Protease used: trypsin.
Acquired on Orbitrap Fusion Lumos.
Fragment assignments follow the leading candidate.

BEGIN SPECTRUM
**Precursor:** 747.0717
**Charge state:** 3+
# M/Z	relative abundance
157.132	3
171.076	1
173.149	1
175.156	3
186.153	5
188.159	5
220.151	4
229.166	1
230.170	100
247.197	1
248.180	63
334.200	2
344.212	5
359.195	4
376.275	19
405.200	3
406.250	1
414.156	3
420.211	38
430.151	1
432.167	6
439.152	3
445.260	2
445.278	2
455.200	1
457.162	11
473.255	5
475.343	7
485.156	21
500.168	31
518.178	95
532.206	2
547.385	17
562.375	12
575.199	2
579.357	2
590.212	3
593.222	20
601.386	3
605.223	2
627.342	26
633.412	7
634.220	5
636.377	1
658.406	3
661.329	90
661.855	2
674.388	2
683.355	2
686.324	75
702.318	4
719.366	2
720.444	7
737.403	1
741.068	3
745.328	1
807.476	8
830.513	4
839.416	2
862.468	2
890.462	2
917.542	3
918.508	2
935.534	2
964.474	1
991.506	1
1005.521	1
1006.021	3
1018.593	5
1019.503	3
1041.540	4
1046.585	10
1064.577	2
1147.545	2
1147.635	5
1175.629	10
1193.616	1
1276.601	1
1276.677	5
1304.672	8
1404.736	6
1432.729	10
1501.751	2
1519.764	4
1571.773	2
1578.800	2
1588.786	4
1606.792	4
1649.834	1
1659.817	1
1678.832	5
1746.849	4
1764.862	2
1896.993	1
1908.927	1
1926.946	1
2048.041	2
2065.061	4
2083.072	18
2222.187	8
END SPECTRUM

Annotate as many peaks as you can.
230.170 [whole tag], 344.212 [b1], 376.275 [y1], 445.260 [a2], 473.255 [b2], 475.343 [y2], 562.375 [y3], 633.412 [y4], 720.444 [y5], 741.068 [prec-18(3+)], 807.476 [y6], 830.513 [b3], 839.416 [b11(2+)], 917.542 [b4], 918.508 [y7-17], 935.534 [y7], 1018.593 [a5], 1046.585 [b5], 1064.577 [y8], 1147.635 [a6], 1175.629 [b6], 1193.616 [y9], 1276.677 [a7], 1304.672 [b7], 1404.736 [a8], 1432.729 [b8], 1501.751 [b9-18], 1519.764 [b9], 1578.800 [a10], 1588.786 [b10-18], 1606.792 [b10], 1659.817 [b11-18], 1746.849 [b12-18], 1764.862 [b12]

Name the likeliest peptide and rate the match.
(tmt)-NEK(tmt)SEEEQSSASVK(tmt), probability 0.99

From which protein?
Heterogeneous nuclear ribonucleoproteins C1/C2 (Hnrnpc, Q9Z204), residues 238 to 251.

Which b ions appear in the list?
b1, b2, b3, b4, b5, b6, b7, b8, b9, b10, b11 and b12.